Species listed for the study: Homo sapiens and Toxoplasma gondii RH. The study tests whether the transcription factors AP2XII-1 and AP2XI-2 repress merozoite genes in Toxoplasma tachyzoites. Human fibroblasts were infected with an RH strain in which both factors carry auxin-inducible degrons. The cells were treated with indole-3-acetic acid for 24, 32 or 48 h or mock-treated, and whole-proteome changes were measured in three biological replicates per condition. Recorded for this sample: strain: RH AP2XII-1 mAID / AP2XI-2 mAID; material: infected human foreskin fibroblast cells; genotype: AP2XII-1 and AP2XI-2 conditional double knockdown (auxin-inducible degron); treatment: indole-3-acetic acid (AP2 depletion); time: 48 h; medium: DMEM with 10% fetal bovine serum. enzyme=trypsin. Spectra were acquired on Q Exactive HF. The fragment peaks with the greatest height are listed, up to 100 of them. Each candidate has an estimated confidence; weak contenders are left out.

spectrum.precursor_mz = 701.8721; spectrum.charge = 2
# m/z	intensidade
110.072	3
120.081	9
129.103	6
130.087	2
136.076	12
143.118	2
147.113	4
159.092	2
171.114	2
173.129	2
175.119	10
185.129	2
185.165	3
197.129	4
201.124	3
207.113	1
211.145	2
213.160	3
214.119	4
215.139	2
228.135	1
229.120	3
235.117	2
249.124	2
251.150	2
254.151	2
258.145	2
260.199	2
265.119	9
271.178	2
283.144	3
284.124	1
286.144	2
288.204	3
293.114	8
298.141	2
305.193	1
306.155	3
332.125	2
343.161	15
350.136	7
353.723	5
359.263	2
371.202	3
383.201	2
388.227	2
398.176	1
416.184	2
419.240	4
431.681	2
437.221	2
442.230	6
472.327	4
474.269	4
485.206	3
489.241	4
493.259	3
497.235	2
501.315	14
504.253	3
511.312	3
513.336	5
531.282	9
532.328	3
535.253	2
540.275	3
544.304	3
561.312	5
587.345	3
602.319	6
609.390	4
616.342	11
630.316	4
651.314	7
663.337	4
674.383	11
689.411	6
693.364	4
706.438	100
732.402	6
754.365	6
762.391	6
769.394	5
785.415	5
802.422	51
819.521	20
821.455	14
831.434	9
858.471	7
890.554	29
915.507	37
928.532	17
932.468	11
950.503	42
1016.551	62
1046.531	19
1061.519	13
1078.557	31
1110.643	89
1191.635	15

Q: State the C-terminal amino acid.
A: The residue is arginine (R).

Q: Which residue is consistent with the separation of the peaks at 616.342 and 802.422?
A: It works out to 186.080, which fits tryptophan (W) (residue mass 186.079).

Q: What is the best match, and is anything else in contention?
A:
1. SGELTLWDINVR: high

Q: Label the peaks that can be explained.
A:
175.119  y1
388.227  y3
501.315  y4
616.342  y5
802.422  y6
915.507  y7
1016.551  y8
371.202  y3-NH3
769.394  b7-H2O
693.364  precursor-NH3++
343.161  int(DIN)
442.230  int(DINV)
159.092  immonium W

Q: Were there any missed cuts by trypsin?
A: None.

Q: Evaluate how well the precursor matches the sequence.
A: The calculated m/z is 701.8699, so the error is +3.1 ppm.